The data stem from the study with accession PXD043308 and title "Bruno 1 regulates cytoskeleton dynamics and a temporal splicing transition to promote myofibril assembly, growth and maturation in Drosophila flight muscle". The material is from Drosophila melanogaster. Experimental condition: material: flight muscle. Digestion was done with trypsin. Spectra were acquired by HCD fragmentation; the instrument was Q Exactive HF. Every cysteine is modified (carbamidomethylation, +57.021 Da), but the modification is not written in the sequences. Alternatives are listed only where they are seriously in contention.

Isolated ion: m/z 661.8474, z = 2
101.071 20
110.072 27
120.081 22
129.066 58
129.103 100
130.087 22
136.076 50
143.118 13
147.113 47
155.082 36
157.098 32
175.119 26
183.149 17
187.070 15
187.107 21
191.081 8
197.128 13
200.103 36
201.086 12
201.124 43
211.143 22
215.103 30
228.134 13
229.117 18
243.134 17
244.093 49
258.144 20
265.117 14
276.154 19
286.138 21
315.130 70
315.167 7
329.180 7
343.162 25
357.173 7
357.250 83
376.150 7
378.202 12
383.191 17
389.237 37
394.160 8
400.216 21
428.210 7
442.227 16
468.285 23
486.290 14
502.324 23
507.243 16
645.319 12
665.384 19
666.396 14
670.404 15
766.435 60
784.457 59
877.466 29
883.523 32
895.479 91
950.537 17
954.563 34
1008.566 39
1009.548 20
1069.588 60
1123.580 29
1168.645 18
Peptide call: AGADIETYLLEK
Conf.: 99%
Also possible: none found
Formula: C59H95N13O21 | Calculated monoisotopic mass: 1321.6765 Da | Explained intensity: 50% | Cleavages seen: 10 of 11 | Observed mass: 1321.680 Da | Residues the ladder does not order: A1-G2
Annotated peaks: 101.071 -> a2 | 129.066 -> b2 | 129.103 -> y1-H2O | 130.087 -> y1-NH3 | 136.076 -> imm Y | 147.113 -> y1 | 200.103 -> b3 | 244.093 -> int. GAD | 258.144 -> y2-H2O | 276.154 -> y2 | 315.130 -> b4 | 376.150 -> int. ETY-H2O | 378.202 -> int. TYL | 389.237 -> y3 | 394.160 -> int. ETY | 400.216 -> a5 | 428.210 -> b5 | 502.324 -> y4 | 507.243 -> int. IETY | 665.384 -> y5 | 766.435 -> y6 | 877.466 -> y7-H2O | 895.479 -> y7 | 1008.566 -> y8 | 1123.580 -> y9